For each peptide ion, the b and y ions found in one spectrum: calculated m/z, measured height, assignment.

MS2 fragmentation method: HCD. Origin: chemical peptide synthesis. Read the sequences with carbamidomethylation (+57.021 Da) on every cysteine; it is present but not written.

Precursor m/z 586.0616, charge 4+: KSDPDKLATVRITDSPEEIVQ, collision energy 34
147.076 100 "y1", 216.134 1 "b2", 246.145 20 "y2", 331.161 14 "b3", 514.282 2 "b14^3+",
543.293 6 "b15^3+", 575.644 3 "b16^3+", 600.335 5 "y16^3+", 606.341 2 "b11^2+", 618.658 5 "b17^3+",
661.672 3 "b18^3+", 671.336 4 "b6", 713.407 3 "b13^2+", 770.920 10 "b14^2+", 784.420 2 "b7",
814.436 37 "b15^2+", 862.963 2 "b16^2+", 927.484 30 "b17^2+", 956.505 1 "b9", 992.005 47 "b18^2+",
1048.547 7 "b19^2+"

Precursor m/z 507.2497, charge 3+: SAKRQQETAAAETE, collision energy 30
148.060 100 "y1", 159.076 6 "b2", 249.108 91 "y2", 414.720 5 "b7^2+", 465.244 8 "b8^2+",
500.762 31 "b9^2+", 536.281 74 "b10^2+", 571.799 84 "b11^2+", 636.321 78 "b12^2+", 686.844 15 "b13^2+",
699.390 5 "b6", 828.432 7 "b7", 929.480 4 "b8", 1000.517 6 "b9", 1071.554 7 "b10",
1142.591 5 "b11"

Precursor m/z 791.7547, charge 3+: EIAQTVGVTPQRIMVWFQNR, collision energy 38
175.119 100 "y1", 243.134 65 "b2", 737.890 30 "y11^2+", 750.368 26 "y5", 788.414 31 "y12^2+",
849.437 10 "y6", 866.459 98 "y14^2+", 915.993 72 "y15^2+", 966.517 74 "y16^2+", 980.477 14 "y7",
1030.547 32 "y17^2+", 1066.065 26 "y18^2+"

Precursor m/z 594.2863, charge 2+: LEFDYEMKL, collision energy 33
132.102 7 "y1", 243.134 100 "b2", 260.197 52 "y2", 391.237 38 "y3", 473.223 3 "y7^2+",
505.229 6 "b4", 520.280 17 "y4", 683.343 40 "y5", 797.335 2 "b6", 798.370 31 "y6",
945.439 97 "y7", 1056.471 10 "b8", 1074.481 32 "y8"

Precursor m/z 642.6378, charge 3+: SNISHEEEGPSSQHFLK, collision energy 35
147.113 73 "y1", 202.082 100 "b2", 204.136 12 "y3^2+", 260.197 24 "y2", 315.166 11 "b3",
407.265 22 "y3", 472.253 37 "y8^2+", 500.764 20 "y9^2+", 539.257 16 "b5", 544.324 18 "y4",
668.300 27 "b6", 759.415 33 "y6", 760.324 11 "b14^2+", 762.857 14 "y13^2+", 797.342 25 "b7",
806.374 31 "y14^2+", 846.447 48 "y7", 862.916 23 "y15^2+", 926.385 29 "b8", 943.500 23 "y8",
983.406 37 "b9", 1000.521 17 "y9"

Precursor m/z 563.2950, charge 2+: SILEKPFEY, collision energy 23
182.081 23 "y1", 201.123 44 "b2", 311.124 2 "y2", 314.207 9 "b3", 443.250 4 "b4",
463.237 23 "y7^2+", 472.758 3 "b8^2+", 519.779 2 "y8^2+", 555.245 9 "y4", 571.345 1 "b5",
683.340 11 "y5", 812.383 27 "y6", 815.466 4 "b7", 925.467 100 "y7", 944.509 22 "b8"

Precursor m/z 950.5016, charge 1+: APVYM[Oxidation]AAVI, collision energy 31
169.097 20 "b2", 231.170 2 "y2", 268.166 28 "b3", 431.229 32 "b4", 520.280 3 "y5",
578.264 82 "b5", 649.301 100 "b6", 683.343 2 "y6", 720.339 85 "b7", 819.407 31 "b8"

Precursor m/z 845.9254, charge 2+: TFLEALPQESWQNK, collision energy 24
147.113 1 "y1", 249.123 16 "b2", 261.156 4 "y2", 362.207 8 "b3", 389.214 3 "y3",
491.250 7 "b4", 508.743 4 "y8^2+", 562.287 22 "b5", 565.285 1 "y9^2+", 575.294 3 "y4",
600.804 1 "y10^2+", 662.326 5 "y5", 665.325 1 "y11^2+", 675.371 17 "b6", 721.867 4 "y12^2+",
772.424 1 "b7", 791.368 2 "y6", 795.402 1 "y13^2+", 900.483 1 "b8", 919.427 1 "y7",
1016.480 100 "y8", 1029.525 1 "b9", 1116.557 1 "b10", 1129.564 14 "y9", 1200.601 11 "y10",
1302.636 1 "b11", 1329.643 7 "y11", 1430.695 1 "b12", 1442.727 3 "y12", 1544.738 1 "b13"

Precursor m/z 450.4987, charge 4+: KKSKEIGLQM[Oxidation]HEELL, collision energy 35
129.102 100 "b2^2+", 132.102 94 "y1", 201.127 12 "b5^3+", 245.186 5 "y2", 257.197 5 "b2",
301.187 4 "b5^2+", 344.229 7 "b3", 357.729 9 "b6^2+", 386.240 6 "b7^2+", 432.908 10 "b11^3+",
442.782 8 "b8^2+", 472.324 3 "b4", 475.922 33 "b12^3+", 506.811 3 "b9^2+", 518.936 29 "b13^3+",
580.329 6 "b10^2+", 601.367 10 "b5", 648.858 12 "b11^2+", 713.380 8 "b12^2+", 771.472 14 "b7",
777.901 16 "b13^2+"

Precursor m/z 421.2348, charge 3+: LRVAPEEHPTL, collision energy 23
132.102 31 "y1", 220.653 12 "b4^2+", 269.179 18 "b5^2+", 270.192 7 "b2", 330.202 18 "y3",
333.700 7 "b6^2+", 369.261 26 "b3", 411.703 42 "y7^2+", 440.298 100 "b4", 466.751 21 "b8^2+",
467.261 12 "y4", 515.277 5 "b9^2+", 565.801 69 "b10^2+", 596.304 14 "y5", 666.393 5 "b6",
725.346 16 "y6", 795.436 9 "b7", 822.399 22 "y7"

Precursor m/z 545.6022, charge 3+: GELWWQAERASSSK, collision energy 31
147.113 11 "y1", 187.071 32 "b2", 234.145 5 "y2", 318.177 1 "y6^2+", 321.177 2 "y3",
382.698 1 "y7^2+", 408.209 1 "y4", 418.217 7 "y8^2+", 479.246 1 "y5", 482.246 19 "y9^2+",
486.235 6 "b4", 575.286 100 "y10^2+", 635.347 2 "y6", 668.326 70 "y11^2+", 724.868 29 "y12^2+",
764.390 2 "y7", 835.427 10 "y8", 963.485 9 "y9", 1149.565 5 "y10"